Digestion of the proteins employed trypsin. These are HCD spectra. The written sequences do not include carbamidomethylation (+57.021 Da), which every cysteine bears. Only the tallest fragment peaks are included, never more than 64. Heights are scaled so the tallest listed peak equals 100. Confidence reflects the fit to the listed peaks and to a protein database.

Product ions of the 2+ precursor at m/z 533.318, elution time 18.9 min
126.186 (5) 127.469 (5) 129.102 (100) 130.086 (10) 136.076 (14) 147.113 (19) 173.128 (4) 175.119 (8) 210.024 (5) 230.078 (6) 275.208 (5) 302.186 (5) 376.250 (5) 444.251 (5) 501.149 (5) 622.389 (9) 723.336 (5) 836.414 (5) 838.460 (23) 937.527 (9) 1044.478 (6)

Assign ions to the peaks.
y1 +K	147.113
y2 +K	275.208
y3 +T	376.250
y5 +VF	622.389
y7 +TD	838.460
y8 +V	937.527
b4	444.251
y1-18	129.102
y1-17	130.086

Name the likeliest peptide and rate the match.
KVTDVFTKK (near certain, 99%)

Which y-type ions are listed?
y1, y2, y3, y5, y7 and y8.

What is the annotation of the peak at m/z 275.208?
The identity of the m/z 275.208 peak is y2: the last 2 residues (KK), charge 1+.